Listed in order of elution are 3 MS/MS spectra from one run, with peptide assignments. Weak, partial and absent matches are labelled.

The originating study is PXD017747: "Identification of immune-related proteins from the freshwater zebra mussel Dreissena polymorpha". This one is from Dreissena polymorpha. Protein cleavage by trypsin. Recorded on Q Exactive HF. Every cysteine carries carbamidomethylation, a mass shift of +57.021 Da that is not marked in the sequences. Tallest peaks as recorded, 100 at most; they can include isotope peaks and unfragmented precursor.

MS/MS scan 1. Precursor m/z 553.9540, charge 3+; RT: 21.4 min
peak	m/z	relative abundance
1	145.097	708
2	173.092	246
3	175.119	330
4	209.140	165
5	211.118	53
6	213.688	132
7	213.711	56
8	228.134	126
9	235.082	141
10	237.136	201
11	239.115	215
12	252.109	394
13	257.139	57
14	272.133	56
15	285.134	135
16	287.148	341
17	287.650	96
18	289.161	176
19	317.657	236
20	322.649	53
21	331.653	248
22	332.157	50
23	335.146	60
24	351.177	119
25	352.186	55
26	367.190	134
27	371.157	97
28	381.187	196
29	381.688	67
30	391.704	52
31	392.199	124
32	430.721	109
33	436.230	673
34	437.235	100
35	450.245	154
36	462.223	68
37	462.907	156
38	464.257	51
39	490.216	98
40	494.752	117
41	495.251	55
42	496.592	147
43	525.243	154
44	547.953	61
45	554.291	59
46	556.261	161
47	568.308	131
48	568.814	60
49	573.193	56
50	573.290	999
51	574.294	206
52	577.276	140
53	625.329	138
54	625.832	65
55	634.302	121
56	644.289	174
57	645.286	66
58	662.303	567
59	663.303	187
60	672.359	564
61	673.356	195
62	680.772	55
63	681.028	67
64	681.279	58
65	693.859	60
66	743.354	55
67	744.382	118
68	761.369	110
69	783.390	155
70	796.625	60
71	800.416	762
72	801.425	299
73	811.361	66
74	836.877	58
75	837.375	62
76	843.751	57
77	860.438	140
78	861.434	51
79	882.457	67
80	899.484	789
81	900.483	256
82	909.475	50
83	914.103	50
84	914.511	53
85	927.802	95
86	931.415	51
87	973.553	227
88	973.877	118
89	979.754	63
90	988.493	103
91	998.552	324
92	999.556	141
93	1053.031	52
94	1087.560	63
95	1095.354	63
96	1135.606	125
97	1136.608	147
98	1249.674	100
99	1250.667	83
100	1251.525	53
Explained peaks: nothing assigned
Best match: unknown
Neutral mass: 1658.840 Da

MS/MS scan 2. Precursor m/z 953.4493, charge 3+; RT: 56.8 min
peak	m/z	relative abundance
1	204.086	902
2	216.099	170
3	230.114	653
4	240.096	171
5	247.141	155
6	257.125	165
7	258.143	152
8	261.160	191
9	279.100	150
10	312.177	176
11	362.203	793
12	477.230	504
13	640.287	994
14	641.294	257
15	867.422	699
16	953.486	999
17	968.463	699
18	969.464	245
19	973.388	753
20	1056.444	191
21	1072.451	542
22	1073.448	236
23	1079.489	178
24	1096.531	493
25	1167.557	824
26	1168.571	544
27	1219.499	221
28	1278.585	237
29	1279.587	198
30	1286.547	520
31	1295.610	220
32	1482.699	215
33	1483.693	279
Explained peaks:
362.203,y3
477.230,y4
640.287,y5
867.422,y7
968.463,y8
1096.531,y9
1167.557,y10
1295.610,y11
973.388,b9
1072.451,b10
1219.499,b11
258.143,y2-NH3
230.114,y4-H2O(2+)
1079.489,y9-NH3
1278.585,y11-NH3
216.099,TN internal
247.141,VF internal
257.125,QQ internal
261.160,FL internal
641.294,y5 13C
969.464,y8 13C
1073.448,b10 13C
1168.571,y10 13C
1279.587,y11-NH3 13C
Best match: ADDENKDGQVFLTQQAQTNIYDSQK via the M+2 peak
Reliability: 90%
Calculated monoisotopic mass: 2855.3210 Da; Neutral mass: 2857.326 Da (M+2 peak); Residues whose order the peaks leave open: A1-Q9, L12-Q14, N19-I20, S23-K25

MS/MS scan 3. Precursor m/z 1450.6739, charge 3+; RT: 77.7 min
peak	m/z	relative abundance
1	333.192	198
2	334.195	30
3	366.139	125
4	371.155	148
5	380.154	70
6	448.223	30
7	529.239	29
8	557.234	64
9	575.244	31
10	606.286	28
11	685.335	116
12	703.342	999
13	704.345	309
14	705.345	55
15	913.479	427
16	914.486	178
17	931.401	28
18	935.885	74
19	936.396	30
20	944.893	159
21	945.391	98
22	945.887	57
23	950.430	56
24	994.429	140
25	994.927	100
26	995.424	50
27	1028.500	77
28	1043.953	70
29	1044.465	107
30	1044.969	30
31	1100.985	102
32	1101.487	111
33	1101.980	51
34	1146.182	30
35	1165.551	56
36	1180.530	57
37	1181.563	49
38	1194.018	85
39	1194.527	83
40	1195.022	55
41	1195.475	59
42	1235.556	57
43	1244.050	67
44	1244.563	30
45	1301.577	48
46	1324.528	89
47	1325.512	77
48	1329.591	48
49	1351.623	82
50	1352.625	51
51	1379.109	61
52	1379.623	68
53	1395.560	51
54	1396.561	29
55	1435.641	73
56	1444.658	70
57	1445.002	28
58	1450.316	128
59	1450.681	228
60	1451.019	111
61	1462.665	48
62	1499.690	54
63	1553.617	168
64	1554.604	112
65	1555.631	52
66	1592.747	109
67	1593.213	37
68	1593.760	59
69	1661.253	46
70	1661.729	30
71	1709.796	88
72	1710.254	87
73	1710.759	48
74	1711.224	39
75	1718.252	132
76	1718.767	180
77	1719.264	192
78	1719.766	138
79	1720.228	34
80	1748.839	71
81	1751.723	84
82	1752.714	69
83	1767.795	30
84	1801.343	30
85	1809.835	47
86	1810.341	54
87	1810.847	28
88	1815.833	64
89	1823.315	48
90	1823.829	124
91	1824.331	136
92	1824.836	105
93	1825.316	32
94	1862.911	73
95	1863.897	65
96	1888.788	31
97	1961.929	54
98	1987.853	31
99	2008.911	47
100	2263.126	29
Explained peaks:
333.192,y2
448.223,y3
606.286,y5
703.342,y6
913.479,y8
1028.500,y9
1165.551,y10
1351.623,y12
1592.747,y14
1748.839,y16
1181.563,y21(2+)
1195.475,b9
1324.528,b10
1395.560,b11
1553.617,b13
1751.723,b15
1888.788,b16
944.893,b16(2+)
1987.853,b17
994.429,b17(2+)
1043.953,b18(2+)
1100.985,b19(2+)
1194.018,b20(2+)
1329.591,b23(2+)
1379.109,b24(2+)
1435.641,b25(2+)
1499.690,b26(2+)
1661.253,b29(2+)
1823.829,b32(2+)
2008.911,b36(2+)
685.335,y6-H2O
1462.665,y13-NH3
935.885,b16-H2O(2+)
1710.254,b30-NH3(2+)
1444.658,precursor-NH3(3+)
371.155,PGTD internal
557.234,PGTDW internal
334.195,y2 13C
704.345,y6 13C
705.345,y6 13C2
914.486,y8 13C
945.391,b16(2+) 13C
945.887,b16(2+) 13C2
994.927,b17(2+) 13C
995.424,b17(2+) 13C2
1101.487,b19(2+) 13C
1101.980,b19(2+) 13C2
1194.527,b20(2+) 13C
1195.022,b20(2+) 13C2
1352.625,y12 13C
1379.623,b24(2+) 13C
1396.561,b11 13C
1445.002,precursor-NH3(3+) 13C
1593.760,y14 13C
1710.759,b30-NH3(2+) 13C
1752.714,b15 13C
1824.331,b32(2+) 13C
1824.836,b32(2+) 13C2
Best match: MEQNYDREEEAGTPTHVVNWVN[Deamidated]GVLQGEHDPIPGTDWK via the M+1 peak
Reliability: 85%
Close rivals: MEQNYDREEEAGTPTHVVNWVNGVLQGEHDPIPGTDWK via the M+2 peak (5%)
The 1 Da shift has two readings: isotope or deamidation.
Calculated monoisotopic mass: 4347.9767 Da; Neutral mass: 4349.000 Da (M+1 peak); Residues whose order the peaks leave open: M1-E9, G12-T13, P14-T15, V21-N22, G27-E28, P31-I32, G34-T35, W37-K38